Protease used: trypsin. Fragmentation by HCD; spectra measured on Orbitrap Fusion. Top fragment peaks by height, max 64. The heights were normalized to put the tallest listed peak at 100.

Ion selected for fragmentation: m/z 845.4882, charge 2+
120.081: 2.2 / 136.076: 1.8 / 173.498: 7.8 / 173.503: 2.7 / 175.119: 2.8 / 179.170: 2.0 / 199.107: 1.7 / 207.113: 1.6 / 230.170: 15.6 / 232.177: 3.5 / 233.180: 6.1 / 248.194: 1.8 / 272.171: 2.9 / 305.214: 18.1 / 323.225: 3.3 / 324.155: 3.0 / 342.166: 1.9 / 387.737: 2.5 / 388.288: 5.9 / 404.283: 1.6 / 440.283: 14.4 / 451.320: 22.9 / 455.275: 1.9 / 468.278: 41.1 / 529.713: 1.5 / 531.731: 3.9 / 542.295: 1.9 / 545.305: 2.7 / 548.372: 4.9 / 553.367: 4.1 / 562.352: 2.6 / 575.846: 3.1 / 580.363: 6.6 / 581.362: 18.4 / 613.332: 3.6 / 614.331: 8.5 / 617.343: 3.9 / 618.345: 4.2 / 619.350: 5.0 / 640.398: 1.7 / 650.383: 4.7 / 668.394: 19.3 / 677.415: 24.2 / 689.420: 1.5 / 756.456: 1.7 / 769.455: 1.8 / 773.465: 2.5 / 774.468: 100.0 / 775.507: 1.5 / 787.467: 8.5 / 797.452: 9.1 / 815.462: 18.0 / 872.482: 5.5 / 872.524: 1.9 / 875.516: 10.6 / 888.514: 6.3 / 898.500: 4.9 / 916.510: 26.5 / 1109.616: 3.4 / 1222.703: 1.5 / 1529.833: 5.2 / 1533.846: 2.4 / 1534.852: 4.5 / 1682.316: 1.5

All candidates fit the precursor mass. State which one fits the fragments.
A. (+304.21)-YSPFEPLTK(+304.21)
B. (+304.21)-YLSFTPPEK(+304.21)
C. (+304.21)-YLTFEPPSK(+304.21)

B fits best.

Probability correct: 99%
Assignments:
120.08: F immonium
136.08: Y immonium
199.11: internal TP
305.21: intact tag
324.16: internal PPE
387.74: y4^2
440.28: a1
451.32: y1
468.28: b1
553.37: a2
562.35: y2-H2O
580.36: y2
581.36: b2
640.40: a3
650.38: b3-H2O
668.39: b3
677.42: y3
756.46: y4-H2O
774.47: y4
787.47: a4
797.45: b4-H2O
815.46: b4
875.52: y5
888.51: a5
898.50: b5-H2O
916.51: b5
1109.62: y7
1222.70: y8